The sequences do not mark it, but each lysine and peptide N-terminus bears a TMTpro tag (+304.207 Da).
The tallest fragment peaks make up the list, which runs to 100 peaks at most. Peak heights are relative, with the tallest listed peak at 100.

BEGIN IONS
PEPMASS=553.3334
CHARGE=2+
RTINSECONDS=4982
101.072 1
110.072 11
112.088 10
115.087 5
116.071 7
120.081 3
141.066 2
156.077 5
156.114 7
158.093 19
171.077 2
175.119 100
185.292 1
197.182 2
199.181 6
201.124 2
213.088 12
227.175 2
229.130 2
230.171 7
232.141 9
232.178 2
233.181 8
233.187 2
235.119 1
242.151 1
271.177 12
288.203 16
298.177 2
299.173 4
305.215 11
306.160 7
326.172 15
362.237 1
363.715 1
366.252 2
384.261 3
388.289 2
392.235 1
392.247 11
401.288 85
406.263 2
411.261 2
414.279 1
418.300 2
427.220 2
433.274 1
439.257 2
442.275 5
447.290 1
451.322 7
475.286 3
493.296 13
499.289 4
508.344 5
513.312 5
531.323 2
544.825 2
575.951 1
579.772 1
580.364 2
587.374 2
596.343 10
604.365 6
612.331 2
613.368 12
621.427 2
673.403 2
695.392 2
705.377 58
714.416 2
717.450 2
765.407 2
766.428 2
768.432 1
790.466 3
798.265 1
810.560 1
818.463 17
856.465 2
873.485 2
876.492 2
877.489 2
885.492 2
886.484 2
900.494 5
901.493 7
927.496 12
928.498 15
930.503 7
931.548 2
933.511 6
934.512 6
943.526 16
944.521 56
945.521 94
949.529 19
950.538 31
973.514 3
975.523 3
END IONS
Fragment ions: 175.119: y1 +R | 288.203: y2 +L | 401.288: y3 +L | 613.368: y5 +PD | 714.416: y6 +T | 392.247: b1 +S | 493.296: b2 +T | 705.377: b4 +PD | 818.463: b5 +L | 931.548: b6 +L | 158.093: y1-NH3 | 271.177: y2-NH3 | 384.261: y3-NH3 | 499.289: y4-NH3 | 596.343: y5-NH3 | 475.286: b2-H2O | 790.466: a5 | 199.181: int. LL-CO | 213.088: int. PD | 227.175: int. LL | 326.172: int. PDL | 427.220: int. TPDL | 439.257: int. PDLL | 112.088: imm(R-NH3) | 305.215: tag ion
Rank 1: STPDLLR [probable]
Modified residues: only the fixed ones; Formula: C42[13C]7H85N11[15N]2O15; Calculated mass: 1104.6464 Da; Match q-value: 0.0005; Observed mass: 1104.652 Da; Residues the ladder does not order: P3-D4

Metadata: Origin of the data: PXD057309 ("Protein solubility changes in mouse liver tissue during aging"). The origin of the sample is Mus musculus. Experimental condition: run type: fraction series; material: liver; fraction: 31. The protease here was trypsin. Mass spectrometer Orbitrap Exploris 480, fragmentation HCD.